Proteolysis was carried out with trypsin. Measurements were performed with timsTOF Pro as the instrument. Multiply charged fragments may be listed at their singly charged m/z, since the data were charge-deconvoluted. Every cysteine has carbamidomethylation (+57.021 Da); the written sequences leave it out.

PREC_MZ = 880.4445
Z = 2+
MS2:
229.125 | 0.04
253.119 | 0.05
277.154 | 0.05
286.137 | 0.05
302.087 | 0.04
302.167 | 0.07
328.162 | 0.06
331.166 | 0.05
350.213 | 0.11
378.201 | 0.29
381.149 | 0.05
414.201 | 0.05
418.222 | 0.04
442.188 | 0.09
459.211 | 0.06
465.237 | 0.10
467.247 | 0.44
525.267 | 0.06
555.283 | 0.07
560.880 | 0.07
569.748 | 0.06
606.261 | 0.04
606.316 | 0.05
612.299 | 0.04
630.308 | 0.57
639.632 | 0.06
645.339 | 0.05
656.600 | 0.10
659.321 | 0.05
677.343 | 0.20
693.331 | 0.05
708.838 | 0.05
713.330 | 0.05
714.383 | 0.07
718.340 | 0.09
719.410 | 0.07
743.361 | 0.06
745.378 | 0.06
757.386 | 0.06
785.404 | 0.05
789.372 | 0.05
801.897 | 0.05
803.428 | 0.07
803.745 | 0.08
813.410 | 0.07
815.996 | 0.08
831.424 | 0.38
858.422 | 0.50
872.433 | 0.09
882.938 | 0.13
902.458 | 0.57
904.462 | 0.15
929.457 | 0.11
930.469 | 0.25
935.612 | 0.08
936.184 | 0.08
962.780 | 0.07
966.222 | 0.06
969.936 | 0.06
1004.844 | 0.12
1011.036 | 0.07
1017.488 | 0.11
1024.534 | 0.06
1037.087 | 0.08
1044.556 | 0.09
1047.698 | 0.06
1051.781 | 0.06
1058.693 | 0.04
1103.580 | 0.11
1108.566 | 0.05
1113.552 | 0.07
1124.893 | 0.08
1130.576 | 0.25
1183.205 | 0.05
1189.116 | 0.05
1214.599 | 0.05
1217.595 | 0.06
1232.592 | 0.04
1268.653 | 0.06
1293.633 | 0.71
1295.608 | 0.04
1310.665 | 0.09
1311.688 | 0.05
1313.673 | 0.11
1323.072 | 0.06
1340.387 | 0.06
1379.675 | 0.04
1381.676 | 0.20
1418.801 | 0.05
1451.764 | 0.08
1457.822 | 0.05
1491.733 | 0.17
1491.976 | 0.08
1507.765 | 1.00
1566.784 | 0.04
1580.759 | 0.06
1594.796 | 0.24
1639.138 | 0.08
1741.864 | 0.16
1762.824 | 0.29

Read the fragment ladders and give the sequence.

The 2+ precursor at m/z 880.4445 corresponds to a neutral mass of 1758.874 Da.

The y ions, taken from the C-terminus, build up from water plus a proton (19.018):
y2 253.119: +234.101 = possibly A + Y, or F + S, or H + P
y? 467.247: +214.128 = possibly L/I + T
y? 630.308: +163.061 = Y
y? 858.422: +228.114 = possibly D + L/I, or E + V
y? 929.457: +71.035 = A
The whole peptide (MH+) lies 830.42 above the last y ion, matching a gap, left open

b series, N-terminal residue first, counted from a proton (1.007):
b2 277.154: +276.147 = possibly L/I + Y
b3 378.201: +101.047 = T
b? 718.340: +340.139 = a gap, left open
b? 831.424: +113.084 = L/I
b? 902.458: +71.034 = A
b? 1017.488: +115.030 = D
b? 1130.576: +113.088 = L/I
b? 1293.633: +163.057 = Y
b? 1507.765: +214.132 = possibly L/I + T
b? 1594.796: +87.031 = S
Beyond the last b ion, up to the whole peptide (MH+, less water): 147.08 = F

From these steps alone: [276.147 Da]T[340.139 Da]LADLY[214.132 Da]SF. L is written for L/I.

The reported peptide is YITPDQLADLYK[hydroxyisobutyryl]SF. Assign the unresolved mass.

- YI: calculated 276.147, observed 276.147
- PDQ: calculated 340.138, observed 340.139
- K[hydroxyisobutyryl]: calculated 214.132, observed 214.132
The peptide's calculated mass is 1758.872 Da.

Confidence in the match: good
Identified fragments: b12 1507.77 | b11 1293.63 | y4 630.31 | b8 902.46 | y6 858.42 | y3 467.25 | b7 831.42 | b3 378.20 | b10 1130.58 | b13 1594.80 | b9 1017.49 | y7 929.46 | y7^2 465.24 | b6 718.34 | a7 803.43 | b10-NH3 1113.55 | b7-H2O 813.41 | internal PDQLA 525.27 | b12-H2O^2 745.38 | y8-H2O 1024.53 | y2 253.12 | b2 277.15 | internal DLYK[hydroxyisobutyryl] 606.32 | y4-H2O 612.30